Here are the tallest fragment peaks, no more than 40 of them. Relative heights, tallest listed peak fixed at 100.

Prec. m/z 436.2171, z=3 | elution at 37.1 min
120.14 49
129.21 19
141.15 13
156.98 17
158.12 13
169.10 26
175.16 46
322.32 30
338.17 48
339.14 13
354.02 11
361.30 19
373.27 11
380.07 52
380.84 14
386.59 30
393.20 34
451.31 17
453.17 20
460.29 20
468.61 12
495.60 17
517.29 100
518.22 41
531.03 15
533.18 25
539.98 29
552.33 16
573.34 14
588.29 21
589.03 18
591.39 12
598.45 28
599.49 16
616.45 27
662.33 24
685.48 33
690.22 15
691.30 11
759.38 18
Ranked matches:
1. MPAANHSFYLR	confident
Modifications: none
Molecular formula: C59H87N17O15S
Theoretical neutral mass: 1305.6288 Da
Mass error: +0.5 ppm
Residues whose order the peaks leave open: A3-H6, Y9-L10
Peak annotations: F immonium 120.14; y1 175.16; y3 451.31; y9 2+ 539.98; y10 2+ 588.29; y4 598.45; y5 685.48

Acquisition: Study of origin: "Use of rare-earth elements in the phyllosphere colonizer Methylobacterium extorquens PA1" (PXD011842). The biological source of the sample is Methylorubrum extorquens PA1. Peptides were generated by digestion with trypsin. The mass spectrometer used was Orbitrap Fusion, with HCD as the fragmentation method. Expect fragment mass errors of up to 0.5 m/z.